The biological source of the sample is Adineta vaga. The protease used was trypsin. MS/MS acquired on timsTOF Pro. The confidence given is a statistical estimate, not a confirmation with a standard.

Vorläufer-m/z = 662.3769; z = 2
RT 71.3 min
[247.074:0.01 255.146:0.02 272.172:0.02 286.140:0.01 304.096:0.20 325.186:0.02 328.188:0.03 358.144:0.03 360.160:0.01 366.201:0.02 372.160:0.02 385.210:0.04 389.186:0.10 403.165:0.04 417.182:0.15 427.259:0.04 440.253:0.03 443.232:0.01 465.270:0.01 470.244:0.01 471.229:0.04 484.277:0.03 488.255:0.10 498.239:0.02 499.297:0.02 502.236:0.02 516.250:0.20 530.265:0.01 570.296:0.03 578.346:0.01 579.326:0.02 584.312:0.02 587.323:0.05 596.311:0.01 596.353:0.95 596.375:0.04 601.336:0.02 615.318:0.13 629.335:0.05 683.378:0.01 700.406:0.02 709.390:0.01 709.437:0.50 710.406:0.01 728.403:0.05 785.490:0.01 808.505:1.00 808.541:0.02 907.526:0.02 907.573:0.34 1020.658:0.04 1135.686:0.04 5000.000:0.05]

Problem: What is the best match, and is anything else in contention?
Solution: GMDLVVIPAGVPR
Confidence: 0.99

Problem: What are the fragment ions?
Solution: 808.51 = y8, 596.35 = y6, 709.44 = y7, 907.57 = y9, 516.25 = b5, 304.10 = b3, 417.18 = b4, 615.32 = b6, 389.19 = a4, 488.26 = a5, 728.40 = b7, 587.32 = a6, 1020.66 = y10, 1135.69 = y11, 427.26 = internal-DLVV, 328.19 = internal-DLV, 499.30 = y5, 272.17 = y2, 579.33 = y6-17, 700.41 = a7, 325.19 = internal-PAGV, 498.24 = b5-18, 255.15 = y2-17, 247.07 = internal-MD, 360.16 = internal-MDL

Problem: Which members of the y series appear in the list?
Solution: y2, y5, y6, y7, y8, y9, y10 and y11.

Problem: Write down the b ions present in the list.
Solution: b3, b4, b5, b6 and b7.

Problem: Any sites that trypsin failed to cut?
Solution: No, none.